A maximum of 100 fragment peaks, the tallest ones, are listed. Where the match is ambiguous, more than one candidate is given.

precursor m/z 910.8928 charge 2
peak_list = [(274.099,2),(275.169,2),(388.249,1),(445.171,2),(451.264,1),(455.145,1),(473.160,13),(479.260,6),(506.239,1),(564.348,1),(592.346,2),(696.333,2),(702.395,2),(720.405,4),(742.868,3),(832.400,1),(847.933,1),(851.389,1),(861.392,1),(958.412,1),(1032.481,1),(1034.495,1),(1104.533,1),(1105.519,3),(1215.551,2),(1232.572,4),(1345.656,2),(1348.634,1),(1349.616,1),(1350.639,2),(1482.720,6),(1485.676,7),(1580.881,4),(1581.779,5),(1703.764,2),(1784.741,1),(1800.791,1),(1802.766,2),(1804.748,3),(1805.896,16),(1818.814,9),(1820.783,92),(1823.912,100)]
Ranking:
#1 C[Cysteinyl]IHPC[Carbamidomethyl]IITEENMNK, probability 40%
Identified fragments: 445.171: a3; 455.145: b3-H2O; 473.160: b3; 506.239: y4; 1348.634: y11; 1485.676: y12; 1820.783: prec

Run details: Species: Homo sapiens. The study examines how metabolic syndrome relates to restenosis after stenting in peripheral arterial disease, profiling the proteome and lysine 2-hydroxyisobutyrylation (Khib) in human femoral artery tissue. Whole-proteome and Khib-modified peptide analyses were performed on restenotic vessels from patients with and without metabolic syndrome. Enzyme: trypsin. Mass spectrometer used: timsTOF Pro. Charge deconvolution was applied to those fragments whose charge was readable.